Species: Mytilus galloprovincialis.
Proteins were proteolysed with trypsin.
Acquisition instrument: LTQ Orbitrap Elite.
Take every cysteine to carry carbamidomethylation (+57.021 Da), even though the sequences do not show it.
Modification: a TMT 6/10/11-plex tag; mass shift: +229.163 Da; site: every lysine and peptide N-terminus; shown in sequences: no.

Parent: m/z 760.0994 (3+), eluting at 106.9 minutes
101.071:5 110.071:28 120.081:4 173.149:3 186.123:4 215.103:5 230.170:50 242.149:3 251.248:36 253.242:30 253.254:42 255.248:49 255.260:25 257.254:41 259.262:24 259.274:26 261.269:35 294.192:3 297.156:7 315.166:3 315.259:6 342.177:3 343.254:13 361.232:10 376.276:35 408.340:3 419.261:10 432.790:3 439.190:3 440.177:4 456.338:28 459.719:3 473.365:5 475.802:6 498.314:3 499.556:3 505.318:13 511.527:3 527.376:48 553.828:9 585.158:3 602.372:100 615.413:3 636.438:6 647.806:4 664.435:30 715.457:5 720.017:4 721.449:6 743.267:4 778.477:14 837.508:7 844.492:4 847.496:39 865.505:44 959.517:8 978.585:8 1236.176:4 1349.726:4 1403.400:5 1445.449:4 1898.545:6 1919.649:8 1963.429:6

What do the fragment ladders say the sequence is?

Taking the precursor at m/z 760.0994 with its charge of 3+, we get a neutral mass of 2277.276 Da.

For the y series, read from the C-terminus and start from water plus a proton (19.018):
y1 376.276: +357.258 = K(+229.16)
y2 505.318: +129.042 = E
y3 602.372: +97.054 = P
y4 715.457: +113.085 = L/I
y5 844.492: +129.035 = E
y6 959.517: +115.025 = D
Interval from the last y ion to the full peptide (MH+): 1318.77 = an unresolved gap

b series, N-terminal end first, starting from the mass of a proton (1.007):
b1 343.254: +342.247 = L/I with the terminal +229.16
b2 456.338: +113.084 = L/I
b3 527.376: +71.038 = A
b4 664.435: +137.059 = H
b5 721.449: +57.014 = G
b6 778.477: +57.028 = G
b7 865.505: +87.028 = S
b8 978.585: +113.080 = L/I

b 978.585 plus y 959.517 differs from the neutral mass plus two protons by 341.19 = an unresolved gap

These singly charged ions give only part of the sequence: LLAHGGSL{341.19}DELPEK. Read L as L or I.

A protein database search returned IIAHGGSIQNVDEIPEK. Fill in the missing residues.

341.19: QNV, 341.170 by calculation
Total: 2277.273 Da calculated, 2277.276 Da from the precursor.

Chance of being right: 99%
Fragment ions:
101.071	imm(Q)
110.071	imm(H)
215.103	internal-VD
230.170	tag ion
242.149	internal-IQ
315.166	internal-GGSI
315.259	a(1)
342.177	internal-QNV
343.254	b(1)
361.232	b(5)++
376.276	y(1)
456.338	b(2)
505.318	y(2)
527.376	b(3)
553.828	b(9)++
602.372	y(3)
636.438	a(4)
664.435	b(4)
715.457	y(4)
721.449	b(5)
778.477	b(6)
837.508	a(7)
844.492	y(5)
847.496	b(7)-H2O
865.505	b(7)
959.517	y(6)
978.585	b(8)